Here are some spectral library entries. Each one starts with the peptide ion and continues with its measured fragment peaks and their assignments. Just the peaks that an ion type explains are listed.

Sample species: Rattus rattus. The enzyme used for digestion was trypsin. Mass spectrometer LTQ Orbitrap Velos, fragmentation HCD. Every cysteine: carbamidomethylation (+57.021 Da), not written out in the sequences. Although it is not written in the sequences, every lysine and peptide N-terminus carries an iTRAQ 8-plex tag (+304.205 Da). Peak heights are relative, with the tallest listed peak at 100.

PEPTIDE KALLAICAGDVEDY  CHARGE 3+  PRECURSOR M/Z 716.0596
* {"mz": 102.055, "i": 6} Imm-E
* {"mz": 133.043, "i": 11} Imm-C(cam)
* {"mz": 136.076, "i": 51} Imm-Y
* {"mz": 182.081, "i": 45} y1
* {"mz": 201.124, "i": 4} internal VE-CO
* {"mz": 204.080, "i": 9} internal CA-CO
* {"mz": 227.066, "i": 6} internal ED-H2O
* {"mz": 229.118, "i": 5} internal VE
* {"mz": 232.075, "i": 10} internal CA
* {"mz": 244.093, "i": 6} internal AGD
* {"mz": 245.077, "i": 5} internal ED
* {"mz": 279.097, "i": 6} y2-H2O
* {"mz": 289.097, "i": 7} internal CAG
* {"mz": 297.108, "i": 16} y2
* {"mz": 305.210, "i": 8} whole tag
* {"mz": 369.257, "i": 26} b1(2+)
* {"mz": 404.123, "i": 14} internal CAGD
* {"mz": 404.775, "i": 48} b2(2+)
* {"mz": 461.317, "i": 89} b3(2+)
* {"mz": 517.860, "i": 84} b4(2+)
* {"mz": 553.378, "i": 100} b5(2+)
* {"mz": 609.920, "i": 14} b6(2+)
* {"mz": 737.508, "i": 9} b1
* {"mz": 808.545, "i": 7} b2
* {"mz": 921.627, "i": 9} b3
* {"mz": 1034.710, "i": 6} b4
* {"mz": 1105.754, "i": 7} b5
Match probability: 99%

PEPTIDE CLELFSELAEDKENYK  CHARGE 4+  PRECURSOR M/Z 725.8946
* {"mz": 102.055, "i": 17} Imm-E
* {"mz": 136.076, "i": 11} Imm-Y
* {"mz": 189.088, "i": 3} internal SE-CO
* {"mz": 199.071, "i": 5} internal SE-H2O
* {"mz": 215.138, "i": 4} internal LE-CO
* {"mz": 217.084, "i": 11} internal SE
* {"mz": 235.108, "i": 4} internal FS
* {"mz": 243.134, "i": 10} internal LE
* {"mz": 305.210, "i": 15} whole tag
* {"mz": 451.316, "i": 35} y1
* {"mz": 465.240, "i": 34} b1
* {"mz": 550.328, "i": 3} a2
* {"mz": 578.325, "i": 23} b2
* {"mz": 614.378, "i": 14} y2
* {"mz": 615.389, "i": 4} y2 isotope
* {"mz": 645.383, "i": 10} y5(2+)
* {"mz": 677.373, "i": 3} internal EDK
* {"mz": 679.373, "i": 7} a3
* {"mz": 702.897, "i": 8} y6(2+)
* {"mz": 707.367, "i": 100} b3
* {"mz": 728.422, "i": 11} y3
* {"mz": 767.417, "i": 9} y7(2+)
* {"mz": 792.452, "i": 4} a4
* {"mz": 802.939, "i": 17} y8(2+)
* {"mz": 820.451, "i": 58} b4
* {"mz": 857.462, "i": 8} y4
* {"mz": 859.477, "i": 10} y9(2+)
* {"mz": 939.522, "i": 4} a5
* {"mz": 967.520, "i": 18} b5
* {"mz": 1036.540, "i": 13} b6-H2O
* {"mz": 1165.591, "i": 6} b7-H2O
* {"mz": 1183.592, "i": 11} b7
Match probability: 99%

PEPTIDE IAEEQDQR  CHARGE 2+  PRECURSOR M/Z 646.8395
* {"mz": 101.071, "i": 3} Imm-Q
* {"mz": 102.055, "i": 4} Imm-E
* {"mz": 112.087, "i": 4} Imm-R-NH3
* {"mz": 157.108, "i": 4} y1-H2O
* {"mz": 158.092, "i": 9} y1-NH3
* {"mz": 175.119, "i": 30} y1
* {"mz": 201.087, "i": 6} internal AE
* {"mz": 240.098, "i": 6} internal EQ-H2O
* {"mz": 244.093, "i": 6} internal QD
* {"mz": 258.109, "i": 3} internal EQ
* {"mz": 285.167, "i": 8} y2-H2O
* {"mz": 286.151, "i": 22} y2-NH3
* {"mz": 303.177, "i": 100} y2
* {"mz": 305.208, "i": 6} whole tag
* {"mz": 330.130, "i": 3} internal AEE
* {"mz": 390.298, "i": 6} a1
* {"mz": 401.176, "i": 3} y3-NH3
* {"mz": 418.293, "i": 20} b1
* {"mz": 489.331, "i": 8} b2
* {"mz": 529.235, "i": 3} y4-NH3
* {"mz": 546.263, "i": 8} y4
* {"mz": 618.374, "i": 6} b3
* {"mz": 675.306, "i": 8} y5
* {"mz": 804.348, "i": 5} y6
* {"mz": 875.384, "i": 11} y7
Match probability: 99%

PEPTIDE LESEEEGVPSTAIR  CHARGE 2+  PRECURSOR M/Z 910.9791
* {"mz": 102.055, "i": 12} Imm-E
* {"mz": 157.098, "i": 11} internal GV
* {"mz": 158.093, "i": 19} y1-NH3
* {"mz": 167.082, "i": 13} internal PS-H2O
* {"mz": 175.119, "i": 100} y1
* {"mz": 185.092, "i": 12} internal PS
* {"mz": 199.072, "i": 9} internal ES-H2O
* {"mz": 217.082, "i": 10} internal ES
* {"mz": 241.082, "i": 15} internal EE-H2O
* {"mz": 259.093, "i": 14} internal EE
* {"mz": 268.129, "i": 43} internal EGV-H2O
* {"mz": 271.177, "i": 23} y2-NH3
* {"mz": 286.140, "i": 22} internal EGV
* {"mz": 288.204, "i": 13} y2
* {"mz": 305.210, "i": 23} whole tag
* {"mz": 316.114, "i": 12} internal EEG
* {"mz": 328.114, "i": 11} internal ESE-H2O
* {"mz": 342.213, "i": 10} y3-NH3
* {"mz": 346.125, "i": 10} internal ESE
* {"mz": 357.177, "i": 57} internal PSTA
* {"mz": 359.241, "i": 16} y3
* {"mz": 390.300, "i": 27} a1
* {"mz": 418.295, "i": 92} b1
* {"mz": 460.288, "i": 12} y4
* {"mz": 470.261, "i": 17} internal PSTAI
* {"mz": 519.342, "i": 12} a2
* {"mz": 547.336, "i": 43} b2
* {"mz": 616.359, "i": 8} b3-H2O
* {"mz": 626.362, "i": 7} y6-H2O
* {"mz": 627.347, "i": 33} y6-NH3
* {"mz": 634.370, "i": 14} b3
* {"mz": 644.373, "i": 71} y6
* {"mz": 743.442, "i": 8} y7
* {"mz": 763.412, "i": 17} b4
* {"mz": 800.464, "i": 52} y8
* {"mz": 892.454, "i": 13} b5
* {"mz": 929.506, "i": 23} y9
* {"mz": 1058.550, "i": 13} y10
* {"mz": 1078.518, "i": 19} b7
Match probability: 99%